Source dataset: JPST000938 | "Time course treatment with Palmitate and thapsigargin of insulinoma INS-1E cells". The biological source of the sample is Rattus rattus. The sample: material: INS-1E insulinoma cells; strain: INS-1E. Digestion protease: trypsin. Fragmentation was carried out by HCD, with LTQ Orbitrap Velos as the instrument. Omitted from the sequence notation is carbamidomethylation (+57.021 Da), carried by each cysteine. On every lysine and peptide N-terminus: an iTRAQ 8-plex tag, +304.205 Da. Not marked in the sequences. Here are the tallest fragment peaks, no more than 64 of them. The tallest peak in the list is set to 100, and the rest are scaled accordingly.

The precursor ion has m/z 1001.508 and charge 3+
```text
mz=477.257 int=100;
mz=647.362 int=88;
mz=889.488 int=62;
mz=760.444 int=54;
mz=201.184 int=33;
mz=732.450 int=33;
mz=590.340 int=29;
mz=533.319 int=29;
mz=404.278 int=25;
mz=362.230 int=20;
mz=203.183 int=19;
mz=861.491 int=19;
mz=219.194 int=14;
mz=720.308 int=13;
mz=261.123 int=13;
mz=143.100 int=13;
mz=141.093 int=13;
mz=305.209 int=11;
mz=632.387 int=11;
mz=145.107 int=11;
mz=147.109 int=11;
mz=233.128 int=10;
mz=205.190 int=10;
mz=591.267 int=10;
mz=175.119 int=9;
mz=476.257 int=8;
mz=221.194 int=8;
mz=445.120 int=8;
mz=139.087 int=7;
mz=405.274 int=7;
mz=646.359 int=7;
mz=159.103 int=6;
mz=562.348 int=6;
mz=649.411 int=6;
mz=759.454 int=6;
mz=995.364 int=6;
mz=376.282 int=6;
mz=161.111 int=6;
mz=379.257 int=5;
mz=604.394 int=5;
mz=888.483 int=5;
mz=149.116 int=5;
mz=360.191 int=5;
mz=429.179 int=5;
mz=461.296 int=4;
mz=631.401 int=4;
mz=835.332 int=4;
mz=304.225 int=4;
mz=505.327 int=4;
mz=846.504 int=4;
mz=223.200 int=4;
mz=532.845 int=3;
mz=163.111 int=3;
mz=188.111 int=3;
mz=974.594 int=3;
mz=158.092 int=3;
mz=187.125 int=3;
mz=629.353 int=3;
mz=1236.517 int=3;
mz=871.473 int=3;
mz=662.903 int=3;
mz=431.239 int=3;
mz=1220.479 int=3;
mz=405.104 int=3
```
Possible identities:
* VEVKPYVLDDQLCDECQGAR, probability 99%
PTMs: only the fixed ones
Calculated monoisotopic mass: 3001.5099 Da
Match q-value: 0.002
Peak annotations: 158.09 [y1-NH3], 175.12 [y1], 305.21 [whole tag], 360.19 [int. PYV], 376.28 [a1], 404.28 [b1], 405.10 [int. CDE], 431.24 [y4], 505.33 [a2], 532.85 [b4²⁺], 533.32 [b2], 591.27 [y5], 604.39 [a3], 632.39 [b3], 662.90 [b6²⁺], 720.31 [y6], 835.33 [y7], 995.36 [y8], 1236.52 [y10]